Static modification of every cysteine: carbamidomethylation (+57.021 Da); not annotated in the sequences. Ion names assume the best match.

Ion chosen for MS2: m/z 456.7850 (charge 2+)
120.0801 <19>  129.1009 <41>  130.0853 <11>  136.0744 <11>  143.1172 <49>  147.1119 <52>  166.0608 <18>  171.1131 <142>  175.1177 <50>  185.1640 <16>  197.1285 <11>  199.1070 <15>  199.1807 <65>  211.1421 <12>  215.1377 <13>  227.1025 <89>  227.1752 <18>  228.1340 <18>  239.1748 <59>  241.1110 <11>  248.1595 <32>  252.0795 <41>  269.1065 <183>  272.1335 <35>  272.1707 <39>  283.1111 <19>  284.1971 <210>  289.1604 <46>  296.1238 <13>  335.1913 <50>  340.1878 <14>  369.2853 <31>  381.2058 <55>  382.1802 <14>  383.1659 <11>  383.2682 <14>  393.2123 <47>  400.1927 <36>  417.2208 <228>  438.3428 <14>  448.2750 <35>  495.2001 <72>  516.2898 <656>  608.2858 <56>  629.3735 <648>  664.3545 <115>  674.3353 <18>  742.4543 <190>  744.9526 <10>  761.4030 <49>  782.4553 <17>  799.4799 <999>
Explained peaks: 143.1172 a2, 171.1131 b2, 175.1177 y1, 199.1807 internal LL-CO, 227.1752 internal LL, 228.1340 internal VQ, 272.1335 y2-NH3, 284.1971 b3, 289.1604 y2, 383.2682 internal GLLV, 400.1927 y3-NH3, 417.2208 y3, 448.2750 precursor-NH3^2, 516.2898 y4, 629.3735 y5, 742.4543 y6, 782.4553 y7-NH3, 799.4799 y7
ID: IGLLVQNR
Posterior probability: 99%
Mods: none | Molecular formula: C40H73N13O11 | Error: +0.2 ppm | Intensity explained: 73% | Bonds covered: 7 of 7 | Precursor neutral mass: 911.555 Da

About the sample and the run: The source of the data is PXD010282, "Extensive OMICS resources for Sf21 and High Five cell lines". Species listed for the study: Spodoptera frugiperda and Trichoplusia ni. The sample: strain: High Five; material: cells; extract: tryptic peptides, high pH reversed-phase prefractionated; method: MaxQuant Andromeda peak list, HCD FTMS. Proteolysis was carried out with trypsin. The peak lists were processed by MaxQuant, which moves fragments of known charge to their 1+ m/z.